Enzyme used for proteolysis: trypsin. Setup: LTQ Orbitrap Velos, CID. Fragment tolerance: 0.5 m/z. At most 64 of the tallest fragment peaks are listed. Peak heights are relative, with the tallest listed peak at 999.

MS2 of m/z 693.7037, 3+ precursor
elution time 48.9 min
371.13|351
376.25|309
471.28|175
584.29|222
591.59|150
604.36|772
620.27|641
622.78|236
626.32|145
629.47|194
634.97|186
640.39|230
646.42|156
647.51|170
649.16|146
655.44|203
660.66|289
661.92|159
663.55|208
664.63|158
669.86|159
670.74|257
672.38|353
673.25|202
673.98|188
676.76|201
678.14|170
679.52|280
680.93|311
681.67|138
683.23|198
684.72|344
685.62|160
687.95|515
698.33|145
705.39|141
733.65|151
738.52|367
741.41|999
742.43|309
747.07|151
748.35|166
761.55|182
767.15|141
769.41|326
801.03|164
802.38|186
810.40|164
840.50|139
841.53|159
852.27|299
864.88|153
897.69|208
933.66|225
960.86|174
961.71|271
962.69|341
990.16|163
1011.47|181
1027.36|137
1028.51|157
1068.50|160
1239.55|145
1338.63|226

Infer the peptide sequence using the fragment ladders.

Precursor neutral mass is 2078.089 Da (m/z 693.7037, charge state 3+).

The y series is read from the C-terminus and starts from water plus a proton (19.018):
y1 376.25: +357.23 = K(+229.16)
y2 604.36: +228.11 = C(+125.05)
y3 741.41: +137.05 = H
y4 840.50: +99.09 = V
y5 1068.50: +228.00 = C(+125.05)
Gap between the last y ion and the whole peptide (MH+): 1010.60 = a gap, not read here

b ladder, starting at 1.007 for a proton, read from the N-terminus:
b2 471.28: +470.27 = possibly L/I + Q, after taking off the terminal +229.16
b3 584.29: +113.01 = L/I
b4 698.33: +114.04 = N
b5 769.41: +71.08 = A
b7 1011.47: +242.06 = possibly E + L/I, or N + Q
b8 1239.55: +228.08 = C(+125.05)
b9 1338.63: +99.08 = V
Step from the last b ion to MH+ less water: 722.46 = a gap, not read here

Partial sequence: {470.27}LNA{242.06}C[+125.0477]VHC[+125.0477]K[+229.1629]. Read L as L or I.

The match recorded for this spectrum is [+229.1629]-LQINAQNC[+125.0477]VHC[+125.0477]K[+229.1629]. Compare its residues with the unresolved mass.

[+229.1629]-LQ accounts for the 470.27 gap (calc. 470.306).
QN accounts for the 242.06 gap (calc. 242.102).
The whole peptide comes to 2078.081 Da, against 2078.089 measured.

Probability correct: 0.99
Assigned peaks:
741.41,y(3)
604.36,y(2)
620.27,b(8)^2
687.95,parent-18^3
738.52,b(10)^2
371.13,y(3)^2
769.41,b(5)
376.25,y(1)
742.43,y(3) isotope
1338.63,b(9)
584.29,b(3)
1011.47,b(7)
471.28,b(2)
748.35,y(9)^2
1068.50,y(5)
669.86,b(9)^2
698.33,b(4)
1239.55,b(8)
840.50,y(4)